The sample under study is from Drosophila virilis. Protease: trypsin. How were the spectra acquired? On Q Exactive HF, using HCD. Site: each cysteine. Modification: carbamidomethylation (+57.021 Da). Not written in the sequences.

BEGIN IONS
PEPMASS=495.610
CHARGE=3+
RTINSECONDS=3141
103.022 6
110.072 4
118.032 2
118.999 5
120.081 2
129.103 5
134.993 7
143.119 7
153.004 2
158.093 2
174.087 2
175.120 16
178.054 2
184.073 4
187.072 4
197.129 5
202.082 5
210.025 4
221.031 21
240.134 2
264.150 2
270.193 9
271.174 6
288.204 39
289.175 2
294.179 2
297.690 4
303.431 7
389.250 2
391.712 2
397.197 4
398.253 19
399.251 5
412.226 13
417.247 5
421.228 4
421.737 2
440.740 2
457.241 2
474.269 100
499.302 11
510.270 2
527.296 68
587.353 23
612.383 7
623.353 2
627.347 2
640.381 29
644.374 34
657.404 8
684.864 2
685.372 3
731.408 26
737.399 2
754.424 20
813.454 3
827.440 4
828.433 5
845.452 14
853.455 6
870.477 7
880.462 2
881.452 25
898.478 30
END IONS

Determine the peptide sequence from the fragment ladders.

The precursor ion at m/z 495.610 carries charge 3+, so its neutral mass is 1483.808 Da.

The y ions, taken from the C-terminus, build up from water plus a proton (19.018):
y1 175.120: +156.102 = R
y2 288.204: +113.084 = L/I
y3 417.247: +129.043 = E
y4 474.269: +57.022 = G
y5 587.353: +113.084 = L/I
y6 644.374: +57.021 = G
y7 731.408: +87.034 = S
y8 845.452: +114.044 = N
How far from the last y ion to MH+? 639.36 = unidentified residues

Series: b; read from: N-terminus; start: a proton (1.007):
b2 270.193: +269.186 = a gap that could be L/I + R
b3 398.253: +128.060 = Q
b4 527.296: +129.043 = E
b5 640.381: +113.085 = L/I
b6 754.424: +114.043 = N
b8 898.478: +144.054 = a gap that could be G + S

Putting the steps together: <269.186>QELNSGLGELR. This is not a full sequence. Mass does not tell L from I, so L stands for either.

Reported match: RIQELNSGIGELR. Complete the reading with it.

RI accounts for the 269.186 gap (calc. 269.185).
Its calculated mass is 1483.811 Da, and the precursor gives 1483.808.

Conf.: secure, 99%
Fragment ions:
175.120 → y1 +R
288.204 → y2 +L
417.247 → y3 +E
474.269 → y4 +G
587.353 → y5 +I
294.179 → y5(2+)
644.374 → y6 +G
731.408 → y7 +S
845.452 → y8 +N
270.193 → b2 +RI
398.253 → b3 +Q
527.296 → b4 +E
264.150 → b4(2+)
640.381 → b5 +L
754.424 → b6 +N
421.228 → b7(2+) +S
898.478 → b8 +G
158.093 → y1-NH3
271.174 → y2-NH3
457.241 → y4-NH3
627.347 → y6-NH3
827.440 → y8-H2O
510.270 → b4-NH3
623.353 → b5-NH3
737.399 → b6-NH3
412.226 → b7-H2O(2+)
880.462 → b8-H2O
881.452 → b8-NH3
440.740 → b8-H2O(2+)
499.302 → a4
612.383 → a5
870.477 → a8
174.087 → internal-NS-CO
184.073 → internal-NS-H2O
187.072 → internal-GE
202.082 → internal-NS